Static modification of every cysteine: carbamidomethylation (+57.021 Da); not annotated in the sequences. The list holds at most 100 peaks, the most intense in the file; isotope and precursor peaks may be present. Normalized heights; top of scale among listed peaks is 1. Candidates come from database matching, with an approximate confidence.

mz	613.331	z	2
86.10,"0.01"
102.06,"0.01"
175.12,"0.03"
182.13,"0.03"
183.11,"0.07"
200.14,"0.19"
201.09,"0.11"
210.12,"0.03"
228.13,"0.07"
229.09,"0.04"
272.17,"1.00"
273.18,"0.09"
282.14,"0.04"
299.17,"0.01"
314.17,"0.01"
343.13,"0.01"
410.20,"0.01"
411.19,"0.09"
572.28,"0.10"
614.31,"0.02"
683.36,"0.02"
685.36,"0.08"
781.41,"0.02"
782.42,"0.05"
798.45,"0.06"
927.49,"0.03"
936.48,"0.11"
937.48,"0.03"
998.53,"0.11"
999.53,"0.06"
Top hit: QVAELINADPR (confidence 99%)
Chemical formula: C52H88N16O18 | Calculated monoisotopic mass: 1224.6463 Da | Intensity explained: 91% | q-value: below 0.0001 | From protein: Cysteine desulfurase IscS (iscS, Q88PK8) | Stretches of unproven order: Q1-V2, N7-D9
Fragment ions: imm(L/I) (86.10), imm(E) (102.06), y1 (175.12), a2 (200.14), int. AE (201.09), b2-H2O (210.12), b2 (228.13), y2 (272.17), y2 iso1 (273.18), b3-NH3 (282.14), b3 (299.17), int. AEL (314.17), b4-H2O (410.20), b4-NH3 (411.19), y5 (572.28), y6 (685.36), y7-NH3 (781.41), y7 (798.45), y8 (927.49), b9-H2O (936.48), b9-H2O iso1 (937.48), y9 (998.53), y9 iso1 (999.53)

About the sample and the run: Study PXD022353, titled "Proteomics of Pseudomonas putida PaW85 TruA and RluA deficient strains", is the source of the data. This sample is of Pseudomonas putida KT2440 origin. Sample details: strain: PaW85 (KT2440 isogenic); material: whole cells; genotype: truA deletion; medium: M9 glucose + casamino acids; time: mid-log phase. Cleavage enzyme: trypsin. MS/MS acquired on LTQ Orbitrap XL.